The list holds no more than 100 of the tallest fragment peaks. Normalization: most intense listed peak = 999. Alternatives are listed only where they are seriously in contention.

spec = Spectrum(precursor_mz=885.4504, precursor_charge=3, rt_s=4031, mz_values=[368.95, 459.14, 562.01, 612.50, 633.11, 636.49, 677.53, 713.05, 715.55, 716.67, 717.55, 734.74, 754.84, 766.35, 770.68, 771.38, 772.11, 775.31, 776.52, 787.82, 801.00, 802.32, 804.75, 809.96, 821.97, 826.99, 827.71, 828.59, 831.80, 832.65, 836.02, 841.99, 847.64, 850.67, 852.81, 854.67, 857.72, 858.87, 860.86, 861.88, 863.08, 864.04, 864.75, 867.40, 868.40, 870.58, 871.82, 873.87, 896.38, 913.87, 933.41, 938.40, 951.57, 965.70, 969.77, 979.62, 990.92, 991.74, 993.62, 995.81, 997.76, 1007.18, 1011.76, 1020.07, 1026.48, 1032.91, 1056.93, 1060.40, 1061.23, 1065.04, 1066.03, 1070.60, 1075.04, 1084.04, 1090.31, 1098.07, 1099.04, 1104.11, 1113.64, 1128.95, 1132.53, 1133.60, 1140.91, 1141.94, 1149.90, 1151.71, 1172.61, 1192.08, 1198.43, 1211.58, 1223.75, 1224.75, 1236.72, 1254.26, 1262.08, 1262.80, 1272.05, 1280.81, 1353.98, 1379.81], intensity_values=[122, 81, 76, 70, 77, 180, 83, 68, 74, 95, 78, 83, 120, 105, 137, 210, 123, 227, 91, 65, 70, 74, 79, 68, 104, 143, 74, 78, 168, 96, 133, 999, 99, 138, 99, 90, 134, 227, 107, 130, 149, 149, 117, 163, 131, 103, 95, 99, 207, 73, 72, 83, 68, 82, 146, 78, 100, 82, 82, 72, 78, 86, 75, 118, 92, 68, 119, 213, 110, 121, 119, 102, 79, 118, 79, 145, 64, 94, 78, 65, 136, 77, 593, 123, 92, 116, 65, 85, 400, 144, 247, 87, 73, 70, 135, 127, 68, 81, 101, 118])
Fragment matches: 716.67 (y12++); 633.11 (b5+); 562.01 (b9++); 1223.75 (b10+ +T); 612.50 (b10++); 969.77 (b16++); 1020.07 (b17++ +T); 1084.04 (b18++ +Q); 1140.91 (b19++ +I); 1198.43 (b20++ +D); 1262.08 (b21++ +K); 841.99 (b21+++); 1075.04 (b18-H2O++); 831.80 (y14++ or b14++); 993.62 (y8+ or b8+); 1224.75 (b10+ isotope)
First choice: [+26.0157]-VFVNM[+15.9949]FGRETPVELEFTQIDKL
Probability correct: 0.85
Precursor error: -6.3 ppm
Bond coverage: 9 of 21
Protein's organism: Bacillus subtilis
Observed mass: 2653.329 Da

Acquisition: Source species: Bacillus subtilis subsp. subtilis str. 168. Experimental condition: strain: 168 trp+; material: cells (intracellular proteins); extract: Lys-C digest; method: LTQ Orbitrap Elite, CID. Precursor fragmentation: CID. Fragments were measured at unit resolution, so match them within 0.5 m/z.